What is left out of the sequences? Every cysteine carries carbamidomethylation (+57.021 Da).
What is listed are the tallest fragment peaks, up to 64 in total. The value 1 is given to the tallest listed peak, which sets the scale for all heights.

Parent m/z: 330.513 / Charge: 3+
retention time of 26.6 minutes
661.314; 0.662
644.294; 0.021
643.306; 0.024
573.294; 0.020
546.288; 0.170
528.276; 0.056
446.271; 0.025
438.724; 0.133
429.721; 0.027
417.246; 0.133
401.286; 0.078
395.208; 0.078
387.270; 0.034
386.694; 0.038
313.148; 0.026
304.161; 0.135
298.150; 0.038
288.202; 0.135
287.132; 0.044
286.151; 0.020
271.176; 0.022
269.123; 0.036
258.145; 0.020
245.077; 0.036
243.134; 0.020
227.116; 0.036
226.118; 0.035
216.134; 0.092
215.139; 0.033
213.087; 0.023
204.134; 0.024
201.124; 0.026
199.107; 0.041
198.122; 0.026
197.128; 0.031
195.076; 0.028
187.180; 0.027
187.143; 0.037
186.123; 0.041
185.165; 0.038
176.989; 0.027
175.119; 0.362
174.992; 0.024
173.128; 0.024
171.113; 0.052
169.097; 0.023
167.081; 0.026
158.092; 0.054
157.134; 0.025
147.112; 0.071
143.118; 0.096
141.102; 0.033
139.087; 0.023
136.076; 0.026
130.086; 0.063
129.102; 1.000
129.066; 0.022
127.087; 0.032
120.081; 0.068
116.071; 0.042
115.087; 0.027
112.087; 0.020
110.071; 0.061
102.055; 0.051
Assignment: LSKDEIER
Estimated probability: 0.99
Measured neutral mass: 988.517 Da
Marked peaks:
- 175.119: y1
- 304.161: y2
- 417.246: y3
- 546.288: y4
- 661.314: y5
- 395.208: y6^2
- 438.724: y7^2
- 201.124: b2
- 158.092: y1-NH3
- 286.151: y2-H2O
- 287.132: y2-NH3
- 528.276: y4-H2O
- 643.306: y5-H2O
- 644.294: y5-NH3
- 386.694: y6-NH3^2
- 429.721: y7-H2O^2
- 173.128: a2
- 198.122: int(SK-H2O)
- 215.139: int(EI-CO)
- 216.134: int(SK)
- 243.134: int(EI)
- 245.077: int(DE)
- 102.055: Imm-E
- 112.087: Imm-R-NH3

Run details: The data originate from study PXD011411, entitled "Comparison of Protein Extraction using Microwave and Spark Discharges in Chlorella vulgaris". Sample species: Chlorella vulgaris. Sample conditions: material: whole cells; treatment: spark discharge; extract: pellet; time: directly processed. Proteolysis: trypsin. These are HCD spectra acquired on Q Exactive.